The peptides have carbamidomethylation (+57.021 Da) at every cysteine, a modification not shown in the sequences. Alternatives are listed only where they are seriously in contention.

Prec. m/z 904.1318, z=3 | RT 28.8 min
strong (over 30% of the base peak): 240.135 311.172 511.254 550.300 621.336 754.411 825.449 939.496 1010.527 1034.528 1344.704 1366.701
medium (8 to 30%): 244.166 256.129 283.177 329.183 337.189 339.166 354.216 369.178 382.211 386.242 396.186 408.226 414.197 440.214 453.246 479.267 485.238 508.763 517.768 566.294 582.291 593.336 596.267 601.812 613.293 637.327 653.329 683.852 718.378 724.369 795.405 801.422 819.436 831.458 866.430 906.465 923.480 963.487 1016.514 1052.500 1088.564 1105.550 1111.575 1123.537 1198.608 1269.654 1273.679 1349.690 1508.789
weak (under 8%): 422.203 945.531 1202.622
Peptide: APAPAAAAPTSQPAAAPASTANAPAAEAAPK (moderate); else PAAPAAAAPTSQPAAAPASTANAPAAEAAPK (very weak)
These differ by one swap of neighbours.
Precursor neutral mass: 2709.374 Da
Ion assignments (best match): 240.135 = b3; 244.166 = y2; 256.129 = internal PAS; 311.172 = internal APAA; 329.183 = y7^2+; 337.189 = b4; 369.178 = internal PAAE; 382.211 = internal PAAAA; 386.242 = y4; 408.226 = b5; 414.197 = internal PTSQ; 440.214 = internal PAAEA; 479.267 = b6; 511.254 = internal PTSQP; 550.300 = b7; 582.291 = internal PTSQPA; 621.336 = b8; 683.852 = y15^2+; 754.411 = y8; 801.422 = b10-H2O; 819.436 = b10; 825.449 = y9; 906.465 = b11; 939.496 = y10; 1010.527 = y11; 1016.514 = b12-H2O; 1034.528 = b12; 1111.575 = y12; 1198.608 = y13; 1202.622 = b14; 1269.654 = y14; 1344.704 = b16; 1349.690 = y15-NH3; 1366.701 = y15; 1508.789 = y17

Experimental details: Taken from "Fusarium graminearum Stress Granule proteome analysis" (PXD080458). Taxonomy: Fusarium graminearum. The sample: extract: stress granule-enriched fraction. The enzyme used for digestion was trypsin. Instrument = Q Exactive.